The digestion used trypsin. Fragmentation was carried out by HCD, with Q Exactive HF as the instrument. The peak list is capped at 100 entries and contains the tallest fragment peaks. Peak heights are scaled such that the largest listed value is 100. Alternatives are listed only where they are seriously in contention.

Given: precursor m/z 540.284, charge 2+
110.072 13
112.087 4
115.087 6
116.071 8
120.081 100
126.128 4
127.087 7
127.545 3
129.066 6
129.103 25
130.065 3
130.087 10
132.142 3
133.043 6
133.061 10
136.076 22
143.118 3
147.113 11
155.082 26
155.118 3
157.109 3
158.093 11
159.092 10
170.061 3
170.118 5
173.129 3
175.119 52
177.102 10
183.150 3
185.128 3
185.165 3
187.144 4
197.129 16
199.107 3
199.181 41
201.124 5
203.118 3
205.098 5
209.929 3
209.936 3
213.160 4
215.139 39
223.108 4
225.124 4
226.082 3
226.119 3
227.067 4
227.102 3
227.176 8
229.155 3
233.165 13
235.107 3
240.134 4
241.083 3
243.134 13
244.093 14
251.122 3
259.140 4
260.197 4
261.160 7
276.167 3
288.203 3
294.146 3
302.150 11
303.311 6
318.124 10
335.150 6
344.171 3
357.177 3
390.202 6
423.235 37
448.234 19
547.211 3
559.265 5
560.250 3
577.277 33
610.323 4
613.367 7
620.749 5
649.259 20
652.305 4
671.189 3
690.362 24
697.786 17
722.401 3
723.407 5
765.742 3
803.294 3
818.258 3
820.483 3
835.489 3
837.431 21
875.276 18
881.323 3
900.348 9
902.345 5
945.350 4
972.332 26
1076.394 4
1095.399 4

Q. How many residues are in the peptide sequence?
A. It has 8 residues.

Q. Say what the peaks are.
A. y1 175.119, y2 335.150, y3 448.234, y4 577.277, y5 690.362, y6 837.431, b2 243.134, b3 390.202, y1-H2O 157.109, y1-NH3 158.093, y2-NH3 318.124, y4-H2O 559.265, y4-NH3 560.250, b2-H2O 225.124, a2 215.139, immonium R-NH3 112.087, immonium F 120.081, immonium C(cam) 133.043

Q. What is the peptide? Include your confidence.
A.
  ELFLEIC(cam)R	secure, 99%

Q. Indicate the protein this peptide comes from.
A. Phospholipid-transporting ATPase IH (Atp11a, P98197), residues 785 to 792; it is shared, with other genes numbering 1.